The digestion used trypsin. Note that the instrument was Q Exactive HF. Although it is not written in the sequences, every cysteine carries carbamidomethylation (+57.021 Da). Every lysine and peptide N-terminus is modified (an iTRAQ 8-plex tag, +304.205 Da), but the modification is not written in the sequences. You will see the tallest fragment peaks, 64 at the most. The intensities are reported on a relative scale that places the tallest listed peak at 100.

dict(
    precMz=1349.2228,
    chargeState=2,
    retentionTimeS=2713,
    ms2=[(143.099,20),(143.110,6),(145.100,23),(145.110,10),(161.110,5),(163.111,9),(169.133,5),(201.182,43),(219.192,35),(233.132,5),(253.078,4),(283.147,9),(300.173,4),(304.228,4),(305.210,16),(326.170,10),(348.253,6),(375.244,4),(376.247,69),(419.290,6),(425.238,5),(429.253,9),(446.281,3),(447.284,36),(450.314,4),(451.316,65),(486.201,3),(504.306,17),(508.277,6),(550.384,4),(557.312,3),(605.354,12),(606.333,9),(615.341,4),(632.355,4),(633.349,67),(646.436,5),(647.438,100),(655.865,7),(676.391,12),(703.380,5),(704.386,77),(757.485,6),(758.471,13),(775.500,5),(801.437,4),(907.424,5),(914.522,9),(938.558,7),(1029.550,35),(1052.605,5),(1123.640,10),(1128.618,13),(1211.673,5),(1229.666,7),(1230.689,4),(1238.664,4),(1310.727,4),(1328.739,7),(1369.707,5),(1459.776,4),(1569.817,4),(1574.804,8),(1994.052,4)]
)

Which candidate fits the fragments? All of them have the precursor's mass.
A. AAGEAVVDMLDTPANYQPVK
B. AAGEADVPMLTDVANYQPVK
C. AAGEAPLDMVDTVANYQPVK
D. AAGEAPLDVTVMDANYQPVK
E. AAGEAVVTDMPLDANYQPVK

Answer: D
The matched b and y ions number 14 for A, 14 for B, 17 for C, 24 for D and 16 for E.

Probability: 0.99
Annotation:
  451.316 y1
  550.384 y2
  647.438 y3
  775.500 y4
  938.558 y5
  1052.605 y6
  1123.640 y7
  1238.664 y8
  1369.707 y9
  1569.817 y11
  1994.052 y15
  376.247 b1
  447.284 b2
  504.306 b3
  633.349 b4
  704.386 b5
  801.437 b6
  914.522 b7
  1029.550 b8
  1128.618 b9
  1229.666 b10
  1328.739 b11
  1459.776 b12
  1574.804 b13
  757.485 y4-H2O
  758.471 y4-NH3
  615.341 b4-H2O
  1310.727 b11-H2O
  348.253 a1
  419.290 a2
  605.354 a4
  676.391 a5
  326.170 internal PLD
  425.238 internal PLDV
  305.210 intact tag